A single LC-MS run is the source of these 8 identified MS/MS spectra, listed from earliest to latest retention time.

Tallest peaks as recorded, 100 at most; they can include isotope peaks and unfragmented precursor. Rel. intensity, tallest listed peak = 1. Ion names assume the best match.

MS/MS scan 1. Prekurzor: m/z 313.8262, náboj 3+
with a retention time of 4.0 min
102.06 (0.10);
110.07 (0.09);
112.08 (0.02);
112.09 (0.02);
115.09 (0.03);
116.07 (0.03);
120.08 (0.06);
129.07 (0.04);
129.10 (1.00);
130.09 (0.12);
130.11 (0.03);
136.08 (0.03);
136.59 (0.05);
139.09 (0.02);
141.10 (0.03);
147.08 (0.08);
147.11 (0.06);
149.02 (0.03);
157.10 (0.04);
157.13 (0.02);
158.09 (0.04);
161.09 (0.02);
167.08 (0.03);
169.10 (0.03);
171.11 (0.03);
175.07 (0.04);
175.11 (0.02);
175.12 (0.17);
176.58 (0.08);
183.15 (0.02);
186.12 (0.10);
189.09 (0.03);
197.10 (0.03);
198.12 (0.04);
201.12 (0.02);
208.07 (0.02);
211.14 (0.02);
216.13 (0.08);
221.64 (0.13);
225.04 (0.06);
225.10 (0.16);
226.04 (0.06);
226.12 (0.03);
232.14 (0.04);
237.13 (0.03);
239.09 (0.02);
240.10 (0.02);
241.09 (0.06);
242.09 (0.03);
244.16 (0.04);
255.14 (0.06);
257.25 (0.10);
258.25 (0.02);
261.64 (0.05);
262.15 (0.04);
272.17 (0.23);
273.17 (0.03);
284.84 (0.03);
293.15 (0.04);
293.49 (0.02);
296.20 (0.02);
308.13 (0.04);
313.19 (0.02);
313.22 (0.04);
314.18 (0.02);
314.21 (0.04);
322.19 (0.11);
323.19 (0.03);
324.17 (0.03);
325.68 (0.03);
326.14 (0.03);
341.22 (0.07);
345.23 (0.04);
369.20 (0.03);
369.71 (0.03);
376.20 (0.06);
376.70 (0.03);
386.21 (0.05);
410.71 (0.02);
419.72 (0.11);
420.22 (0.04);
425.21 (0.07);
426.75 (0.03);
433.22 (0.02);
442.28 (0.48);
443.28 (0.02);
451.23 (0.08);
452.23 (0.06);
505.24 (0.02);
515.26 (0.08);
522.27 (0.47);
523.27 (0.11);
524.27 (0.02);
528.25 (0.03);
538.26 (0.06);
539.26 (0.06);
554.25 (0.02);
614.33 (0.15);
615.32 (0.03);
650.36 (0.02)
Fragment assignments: 175.12: y1; 272.17: y2; 136.59: y2++; 386.21: y3; 515.26: y4; 614.33: y5; 376.20: y6++; 419.72: y7++; 189.09: b2; 326.14: b3; 425.21: b4; 554.25: b5; 158.09: y1-NH3; 255.14: y2-NH3; 308.13: b3-H2O; 161.09: a2; 324.17: internal-SHV; 102.06: imm(E); 110.07: imm(H); 112.09: imm(R-NH3); 273.17: y2 iso1; 376.70: y6++ iso1; 420.22: y7++ iso1; 615.32: y5 iso1
Peptide: TSHVENPR [0.99]
Modifications: none; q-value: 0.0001; Taxon: Marchantia polymorpha

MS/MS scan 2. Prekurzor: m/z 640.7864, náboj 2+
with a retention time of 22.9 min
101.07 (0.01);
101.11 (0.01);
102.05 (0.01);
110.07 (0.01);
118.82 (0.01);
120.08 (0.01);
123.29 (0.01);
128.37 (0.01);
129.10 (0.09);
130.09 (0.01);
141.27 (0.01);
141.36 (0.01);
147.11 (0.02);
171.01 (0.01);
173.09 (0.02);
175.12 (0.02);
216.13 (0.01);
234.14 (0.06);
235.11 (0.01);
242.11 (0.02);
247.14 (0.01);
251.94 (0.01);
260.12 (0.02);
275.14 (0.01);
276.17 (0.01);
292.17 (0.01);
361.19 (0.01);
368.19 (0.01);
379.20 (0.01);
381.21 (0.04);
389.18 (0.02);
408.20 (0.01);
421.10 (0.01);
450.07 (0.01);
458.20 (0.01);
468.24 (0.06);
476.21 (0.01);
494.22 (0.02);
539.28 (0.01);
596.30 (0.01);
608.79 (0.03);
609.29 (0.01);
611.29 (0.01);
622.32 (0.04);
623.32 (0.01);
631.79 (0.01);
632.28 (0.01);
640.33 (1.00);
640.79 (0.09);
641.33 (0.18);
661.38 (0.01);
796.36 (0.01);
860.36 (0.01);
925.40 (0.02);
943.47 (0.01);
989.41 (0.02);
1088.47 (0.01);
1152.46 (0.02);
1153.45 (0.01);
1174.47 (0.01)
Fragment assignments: 147.11: y1; 408.20: y3; 860.36: y7; 989.41: y8; 1152.46: y9; 292.17: b2; 129.10: y1-H2O; 130.09: y1-NH3; 796.36: y7-CH4SO; 1088.47: y9-CH4SO; 275.14: b2-NH3; 101.11: a1; 608.79: precursor-CH4SO++; 631.79: precursor-H2O++; 632.28: precursor-NH3++; 640.79: precursor++; 102.05: imm(E); 120.08: imm(F); 609.29: precursor-CH4SO++ iso1
Peptide: KYETFM(+15.99)GC(+57.02)TK [0.99]
Modifications: oxidation on M6 and carbamidomethylation on C8; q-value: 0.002; Taxon: Marchantia polymorpha

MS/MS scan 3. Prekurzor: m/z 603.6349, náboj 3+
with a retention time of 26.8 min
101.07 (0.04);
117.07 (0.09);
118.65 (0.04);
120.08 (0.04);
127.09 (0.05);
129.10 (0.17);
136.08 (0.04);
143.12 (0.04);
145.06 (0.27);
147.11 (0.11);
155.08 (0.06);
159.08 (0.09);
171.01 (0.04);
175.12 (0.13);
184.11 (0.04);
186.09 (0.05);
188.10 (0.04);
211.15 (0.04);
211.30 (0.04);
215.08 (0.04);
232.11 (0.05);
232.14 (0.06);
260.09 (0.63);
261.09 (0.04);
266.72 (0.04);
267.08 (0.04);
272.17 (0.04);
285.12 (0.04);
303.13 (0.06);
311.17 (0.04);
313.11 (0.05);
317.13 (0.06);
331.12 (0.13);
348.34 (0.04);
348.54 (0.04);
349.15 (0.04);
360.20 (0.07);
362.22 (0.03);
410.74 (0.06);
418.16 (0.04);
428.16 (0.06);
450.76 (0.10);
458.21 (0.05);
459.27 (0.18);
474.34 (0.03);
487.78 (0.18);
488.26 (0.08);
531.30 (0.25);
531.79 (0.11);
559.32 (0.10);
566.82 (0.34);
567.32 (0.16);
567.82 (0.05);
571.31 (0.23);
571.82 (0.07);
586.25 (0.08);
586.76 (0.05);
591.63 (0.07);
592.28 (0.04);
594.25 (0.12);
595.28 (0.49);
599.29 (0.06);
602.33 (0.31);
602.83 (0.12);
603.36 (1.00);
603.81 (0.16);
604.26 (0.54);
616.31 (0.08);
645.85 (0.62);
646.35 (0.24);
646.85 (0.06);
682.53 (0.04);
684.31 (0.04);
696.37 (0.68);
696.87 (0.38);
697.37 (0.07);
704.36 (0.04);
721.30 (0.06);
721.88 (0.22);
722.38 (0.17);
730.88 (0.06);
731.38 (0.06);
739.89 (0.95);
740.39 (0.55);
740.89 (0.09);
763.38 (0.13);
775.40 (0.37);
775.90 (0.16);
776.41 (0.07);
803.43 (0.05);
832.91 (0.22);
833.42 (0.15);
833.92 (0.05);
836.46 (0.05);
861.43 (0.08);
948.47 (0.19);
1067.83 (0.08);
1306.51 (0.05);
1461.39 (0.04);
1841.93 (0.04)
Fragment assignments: 175.12: y1; 272.17: y2; 362.22: y6++; 410.74: y7++; 459.27: y8++; 487.78: y9++; 531.30: y10++; 566.82: y11++; 645.85: y13++; 696.37: y14++; 739.89: y15++; 775.40: y16++; 832.91: y17++; 861.43: y18++; 145.06: b2; 260.09: b3; 331.12: b4; 418.16: b5; 450.76: y8-NH3++; 730.88: y15-H2O++; 313.11: b4-H2O; 117.07: a2; 303.13: a4; 127.09: internal-GP-CO; 155.08: internal-GP; 159.08: internal-AS; 261.09: b3 iso1; 567.32: y11++ iso1; 567.82: y11++ iso2; 646.35: y13++ iso1; 646.85: y13++ iso2; 696.87: y14++ iso1; 697.37: y14++ iso2; 731.38: y15-H2O++ iso1; 740.39: y15++ iso1; 740.89: y15++ iso2; 775.90: y16++ iso1; 776.41: y16++ iso2; 833.42: y17++ iso1; 833.92: y17++ iso2
Peptide: SGDASTSAASGPPPPTRPR [0.99]
Modifications: none; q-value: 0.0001

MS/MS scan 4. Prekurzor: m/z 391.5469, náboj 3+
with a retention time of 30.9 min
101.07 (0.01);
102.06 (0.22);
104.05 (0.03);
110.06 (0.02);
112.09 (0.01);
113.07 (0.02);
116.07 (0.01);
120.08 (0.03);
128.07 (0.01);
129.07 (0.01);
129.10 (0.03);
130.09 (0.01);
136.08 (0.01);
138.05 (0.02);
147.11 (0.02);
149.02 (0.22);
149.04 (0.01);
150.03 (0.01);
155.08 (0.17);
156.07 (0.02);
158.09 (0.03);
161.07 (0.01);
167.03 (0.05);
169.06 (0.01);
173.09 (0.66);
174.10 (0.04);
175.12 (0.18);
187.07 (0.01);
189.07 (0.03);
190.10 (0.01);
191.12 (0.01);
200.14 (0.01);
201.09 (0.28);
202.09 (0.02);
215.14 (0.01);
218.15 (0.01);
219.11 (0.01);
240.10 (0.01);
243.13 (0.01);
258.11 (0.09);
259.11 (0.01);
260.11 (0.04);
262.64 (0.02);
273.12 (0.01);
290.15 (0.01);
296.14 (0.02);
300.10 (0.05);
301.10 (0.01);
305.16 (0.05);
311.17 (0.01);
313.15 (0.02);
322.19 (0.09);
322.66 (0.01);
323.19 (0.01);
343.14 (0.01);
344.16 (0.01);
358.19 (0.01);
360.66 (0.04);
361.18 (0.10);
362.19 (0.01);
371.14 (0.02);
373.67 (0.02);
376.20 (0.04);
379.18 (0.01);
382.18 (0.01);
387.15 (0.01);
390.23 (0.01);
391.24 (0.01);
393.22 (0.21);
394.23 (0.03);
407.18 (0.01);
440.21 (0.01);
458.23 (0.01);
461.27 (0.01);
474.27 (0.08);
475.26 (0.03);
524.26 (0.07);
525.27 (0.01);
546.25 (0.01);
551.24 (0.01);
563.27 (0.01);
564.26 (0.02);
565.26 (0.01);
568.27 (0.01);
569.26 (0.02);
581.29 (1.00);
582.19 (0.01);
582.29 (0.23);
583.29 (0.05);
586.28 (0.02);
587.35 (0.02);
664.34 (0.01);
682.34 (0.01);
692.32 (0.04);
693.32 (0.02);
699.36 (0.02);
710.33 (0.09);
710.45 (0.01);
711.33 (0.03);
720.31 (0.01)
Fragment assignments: 175.12: y1; 290.15: y2; 361.18: y3; 474.27: y4; 587.35: y5; 200.14: b2; 458.23: b4; 586.28: b5; 699.36: b6; 158.09: y1-NH3; 273.12: y2-NH3; 344.16: y3-NH3; 311.17: b3-H2O; 440.21: b4-H2O; 568.27: b5-H2O; 569.26: b5-NH3; 682.34: b6-NH3; 101.07: imm(Q); 102.06: imm(E); 112.09: imm(R-NH3); 362.19: y3 iso1
Peptide: KAEEQLLADR [0.90]
Modifications: none; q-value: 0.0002
Looks chimeric with: AEGMAFR (2+, m/z 391.19): 201.09: b2; 258.11: b3; 322.19: y2; 393.22: y3; 524.26: y4; 581.29: y5; 710.33: y6

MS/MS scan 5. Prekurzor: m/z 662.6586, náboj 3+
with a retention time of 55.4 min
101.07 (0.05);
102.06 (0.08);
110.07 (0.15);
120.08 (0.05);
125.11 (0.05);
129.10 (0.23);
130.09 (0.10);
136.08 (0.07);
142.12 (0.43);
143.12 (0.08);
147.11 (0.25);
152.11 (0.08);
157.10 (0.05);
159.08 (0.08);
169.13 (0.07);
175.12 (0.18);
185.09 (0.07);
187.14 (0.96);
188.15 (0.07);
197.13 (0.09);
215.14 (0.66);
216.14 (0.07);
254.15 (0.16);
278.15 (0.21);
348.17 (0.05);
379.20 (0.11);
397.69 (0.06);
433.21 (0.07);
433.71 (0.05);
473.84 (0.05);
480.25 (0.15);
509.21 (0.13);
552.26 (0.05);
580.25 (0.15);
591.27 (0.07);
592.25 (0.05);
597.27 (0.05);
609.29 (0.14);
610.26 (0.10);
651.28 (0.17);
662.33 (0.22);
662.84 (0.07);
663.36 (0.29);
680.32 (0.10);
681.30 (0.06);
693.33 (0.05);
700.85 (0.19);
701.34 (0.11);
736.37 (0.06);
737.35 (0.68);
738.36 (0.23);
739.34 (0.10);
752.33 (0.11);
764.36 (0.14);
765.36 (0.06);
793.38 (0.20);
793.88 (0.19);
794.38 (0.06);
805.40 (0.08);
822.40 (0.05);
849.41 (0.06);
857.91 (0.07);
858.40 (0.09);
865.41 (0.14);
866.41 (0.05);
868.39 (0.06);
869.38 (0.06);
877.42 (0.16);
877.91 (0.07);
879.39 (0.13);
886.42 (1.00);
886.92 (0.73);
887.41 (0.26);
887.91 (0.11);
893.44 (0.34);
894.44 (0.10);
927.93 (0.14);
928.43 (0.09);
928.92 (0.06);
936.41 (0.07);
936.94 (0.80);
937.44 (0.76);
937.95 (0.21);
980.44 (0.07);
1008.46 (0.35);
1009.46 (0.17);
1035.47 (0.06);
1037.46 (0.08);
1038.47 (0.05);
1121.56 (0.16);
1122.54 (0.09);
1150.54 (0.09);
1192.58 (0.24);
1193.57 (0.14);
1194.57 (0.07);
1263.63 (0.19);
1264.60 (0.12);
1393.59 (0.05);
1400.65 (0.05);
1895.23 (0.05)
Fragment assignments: 147.11: y1; 278.15: y2; 379.20: y3; 480.25: y4; 609.29: y5; 680.32: y6; 737.35: y7; 893.44: y9; 1008.46: y10; 1121.56: y11; 1192.58: y12; 1263.63: y13; 700.85: y14++; 736.37: y15++; 793.38: y17++; 857.91: y18++; 886.42: y19++; 936.94: y20++; 215.14: b2; 397.69: b9++; 865.41: b10; 433.21: b10++; 1150.54: b13; 129.10: y1-H2O; 130.09: y1-NH3; 877.42: y19-H2O++; 877.91: y19-NH3++; 927.93: y20-H2O++; 197.13: b2-H2O; 254.15: b3-H2O; 187.14: a2; 157.10: internal-GV; 159.08: internal-TG; 102.06: imm(E); 110.07: imm(H); 188.15: a2 iso1; 216.14: b2 iso1; 433.71: b10++ iso1; 738.36: y7 iso1; 858.40: y18++ iso1; 866.41: b10 iso1; 886.92: y19++ iso1; 887.41: y19++ iso2; 887.91: y19++ iso3; 894.44: y9 iso1; 928.43: y20-H2O++ iso1; 937.44: y20++ iso1; 937.95: y20++ iso2; 1193.57: y12 iso1; 1194.57: y12 iso2
Peptide: ITGEGGAHAAIDGVGAETTMK [0.99]
Modifications: none; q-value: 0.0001; Taxon: Marchantia polymorpha

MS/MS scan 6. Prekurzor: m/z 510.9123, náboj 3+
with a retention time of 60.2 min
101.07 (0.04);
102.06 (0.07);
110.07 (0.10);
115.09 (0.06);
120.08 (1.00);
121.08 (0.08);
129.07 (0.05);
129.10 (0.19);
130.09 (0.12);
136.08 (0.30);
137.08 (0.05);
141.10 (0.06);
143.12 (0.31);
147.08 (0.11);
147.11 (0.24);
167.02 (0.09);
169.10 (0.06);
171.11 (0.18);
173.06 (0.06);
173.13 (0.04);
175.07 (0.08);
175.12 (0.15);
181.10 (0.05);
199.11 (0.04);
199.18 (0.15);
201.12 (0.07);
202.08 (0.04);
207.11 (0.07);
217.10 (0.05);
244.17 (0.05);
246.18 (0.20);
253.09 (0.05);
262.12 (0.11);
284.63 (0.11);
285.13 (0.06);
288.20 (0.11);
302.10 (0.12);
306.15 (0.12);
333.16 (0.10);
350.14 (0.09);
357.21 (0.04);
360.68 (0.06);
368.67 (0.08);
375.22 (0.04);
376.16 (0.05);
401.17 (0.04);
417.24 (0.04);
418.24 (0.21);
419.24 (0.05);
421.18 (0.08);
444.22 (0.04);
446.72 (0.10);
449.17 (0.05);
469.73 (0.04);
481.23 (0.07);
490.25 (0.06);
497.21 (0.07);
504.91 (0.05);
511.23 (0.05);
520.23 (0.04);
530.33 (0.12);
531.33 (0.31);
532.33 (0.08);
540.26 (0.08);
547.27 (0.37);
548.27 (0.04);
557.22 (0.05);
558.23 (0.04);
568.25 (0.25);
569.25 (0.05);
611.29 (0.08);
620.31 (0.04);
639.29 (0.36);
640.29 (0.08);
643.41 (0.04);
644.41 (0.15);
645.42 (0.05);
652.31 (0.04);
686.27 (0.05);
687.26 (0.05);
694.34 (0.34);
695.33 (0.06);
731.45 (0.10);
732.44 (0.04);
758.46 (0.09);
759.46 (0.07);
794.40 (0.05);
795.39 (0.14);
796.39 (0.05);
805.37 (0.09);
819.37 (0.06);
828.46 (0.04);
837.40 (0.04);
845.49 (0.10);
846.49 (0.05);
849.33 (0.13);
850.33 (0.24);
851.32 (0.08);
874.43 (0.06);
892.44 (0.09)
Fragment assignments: 147.11: y1; 246.18: y2; 375.22: y3; 490.25: y4; 547.27: y5; 694.34: y6; 795.39: y7; 892.44: y8; 446.72: y8++; 169.10: b2; 421.18: b4; 568.25: b5; 284.63: b5++; 639.29: b6; 368.67: b7++; 129.10: y1-H2O; 130.09: y1-NH3; 357.21: y3-H2O; 874.43: y8-H2O; 819.37: b8-H2O; 141.10: a2; 540.26: a5; 611.29: a6; 504.91: precursor-H2O+++; 171.11: internal-PT-CO; 173.06: internal-GD; 181.10: internal-PT-H2O; 199.11: internal-PT; 253.09: internal-DH; 285.13: internal-HF; 302.10: internal-GDE; 350.14: internal-PDH; 401.17: internal-GDEV; 449.17: internal-FGDE; 497.21: internal-PDHF; 102.06: imm(E); 110.07: imm(H); 120.08: imm(F); 121.08: imm(F) iso1; 548.27: y5 iso1; 569.25: b5 iso1; 640.29: b6 iso1; 796.39: y7 iso1
Peptide: APDHFAPTFGDEVK [0.99]
Modifications: none; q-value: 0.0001; Taxon: Marchantia polymorpha

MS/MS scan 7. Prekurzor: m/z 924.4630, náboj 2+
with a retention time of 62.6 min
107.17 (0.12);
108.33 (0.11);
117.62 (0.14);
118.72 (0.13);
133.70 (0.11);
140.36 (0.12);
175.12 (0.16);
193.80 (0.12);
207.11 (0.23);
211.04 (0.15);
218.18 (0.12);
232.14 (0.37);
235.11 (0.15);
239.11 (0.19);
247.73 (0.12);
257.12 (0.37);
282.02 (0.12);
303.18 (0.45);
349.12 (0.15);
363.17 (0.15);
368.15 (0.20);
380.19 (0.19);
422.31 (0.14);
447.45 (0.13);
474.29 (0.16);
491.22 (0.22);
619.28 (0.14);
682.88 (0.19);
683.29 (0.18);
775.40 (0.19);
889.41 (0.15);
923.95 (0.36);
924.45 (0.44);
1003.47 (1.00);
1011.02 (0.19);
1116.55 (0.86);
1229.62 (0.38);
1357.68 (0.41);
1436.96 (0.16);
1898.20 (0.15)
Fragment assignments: 175.12: y1; 232.14: y2; 303.18: y3; 1003.47: y9; 1116.55: y10; 1229.62: y11; 1357.68: y12; 235.11: b2; 363.17: b3; 491.22: b4; 619.28: b5; 207.11: a2; 257.12: internal-QQ
Peptide: AYQQQIINNC(+57.02)QALAGR [0.99]
Modifications: carbamidomethylation on C10; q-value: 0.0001; Taxon: Marchantia polymorpha

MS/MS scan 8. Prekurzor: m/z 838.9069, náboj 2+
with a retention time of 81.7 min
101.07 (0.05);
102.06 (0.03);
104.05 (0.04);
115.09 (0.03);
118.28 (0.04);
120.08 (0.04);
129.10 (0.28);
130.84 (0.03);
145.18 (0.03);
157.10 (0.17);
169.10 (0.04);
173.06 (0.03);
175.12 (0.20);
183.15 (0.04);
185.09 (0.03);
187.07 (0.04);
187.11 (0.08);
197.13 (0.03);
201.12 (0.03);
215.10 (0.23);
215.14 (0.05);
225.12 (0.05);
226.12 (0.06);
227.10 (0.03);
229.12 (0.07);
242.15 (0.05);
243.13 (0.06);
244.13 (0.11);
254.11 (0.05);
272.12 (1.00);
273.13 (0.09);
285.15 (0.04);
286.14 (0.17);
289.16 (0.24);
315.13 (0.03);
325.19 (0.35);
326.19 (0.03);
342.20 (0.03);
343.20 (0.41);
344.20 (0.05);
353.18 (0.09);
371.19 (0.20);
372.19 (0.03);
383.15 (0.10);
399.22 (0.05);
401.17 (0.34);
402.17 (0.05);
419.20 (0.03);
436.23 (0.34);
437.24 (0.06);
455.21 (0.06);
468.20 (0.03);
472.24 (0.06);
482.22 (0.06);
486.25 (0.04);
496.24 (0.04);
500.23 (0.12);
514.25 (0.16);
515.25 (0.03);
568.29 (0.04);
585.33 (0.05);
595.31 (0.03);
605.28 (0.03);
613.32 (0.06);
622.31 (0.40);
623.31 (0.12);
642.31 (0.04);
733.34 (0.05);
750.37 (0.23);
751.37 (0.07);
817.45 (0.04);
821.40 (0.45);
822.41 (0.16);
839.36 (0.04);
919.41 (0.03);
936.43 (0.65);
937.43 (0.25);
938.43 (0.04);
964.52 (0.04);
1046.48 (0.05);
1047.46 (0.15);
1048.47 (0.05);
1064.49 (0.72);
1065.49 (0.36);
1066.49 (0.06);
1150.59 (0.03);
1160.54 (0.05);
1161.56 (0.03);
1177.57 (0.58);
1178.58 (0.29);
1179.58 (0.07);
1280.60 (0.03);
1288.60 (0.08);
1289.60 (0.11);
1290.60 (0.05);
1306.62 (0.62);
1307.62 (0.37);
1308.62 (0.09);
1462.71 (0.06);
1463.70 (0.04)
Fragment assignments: 175.12: y1; 289.16: y2; 436.23: y3; 622.31: y4; 750.37: y5; 821.40: y6; 936.43: y7; 1064.49: y8; 1177.57: y9; 1306.62: y10; 1462.71: y12; 215.10: b2; 272.12: b3; 371.19: b4; 500.23: b5; 613.32: b6; 419.20: y3-NH3; 605.28: y4-NH3; 733.34: y5-NH3; 919.41: y7-NH3; 1046.48: y8-H2O; 1047.46: y8-NH3; 1160.54: y9-NH3; 1288.60: y10-H2O; 1289.60: y10-NH3; 254.11: b3-H2O; 353.18: b4-H2O; 482.22: b5-H2O; 595.31: b6-H2O; 187.11: a2; 244.13: a3; 343.20: a4; 585.33: a6; 129.10: internal-GV-CO; 157.10: internal-GV; 173.06: internal-DG; 187.07: internal-DA; 201.12: internal-VE-CO; 215.14: internal-EL-CO; 225.12: internal-EL-H2O; 229.12: internal-VE; 242.15: internal-LQ; 243.13: internal-EL; 286.14: internal-GVE; 315.13: internal-QDA; 342.20: internal-VEL; 399.22: internal-GVEL; 401.17: internal-DGVE; 101.07: imm(Q); 102.06: imm(E); 120.08: imm(F); 273.13: b3 iso1; 344.20: a4 iso1; 372.19: b4 iso1; 402.17: internal-DGVE iso1; 623.31: y4 iso1; 751.37: y5 iso1; 822.41: y6 iso1; 937.43: y7 iso1; 938.43: y7 iso2; 1048.47: y8-NH3 iso1; 1065.49: y8 iso1; 1066.49: y8 iso2; 1161.56: y9-NH3 iso1; 1178.58: y9 iso1; 1179.58: y9 iso2; 1290.60: y10-NH3 iso1; 1307.62: y10 iso1; 1308.62: y10 iso2; 1463.70: y12 iso1
Peptide: VDGVELQDAQWFNR [0.99]
Modifications: none; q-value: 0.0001

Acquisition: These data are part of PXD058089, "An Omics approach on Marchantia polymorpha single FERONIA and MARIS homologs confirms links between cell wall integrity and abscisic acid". Species sampled: Marchantia polymorpha. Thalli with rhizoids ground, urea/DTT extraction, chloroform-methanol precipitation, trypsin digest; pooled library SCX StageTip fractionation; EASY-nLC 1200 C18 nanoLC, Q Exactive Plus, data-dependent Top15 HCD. Sample details: run type: fraction series; material: thallus with rhizoids; pooled conditions: Tak-1, Tak-2, Mpfer-1, Mpmri-1; extract: strong cation exchange fractionation; fraction: SCX fraction 7. The proteins were cleaved with trypsin. Peptides were fragmented with HCD and the spectra were recorded on Q Exactive Plus.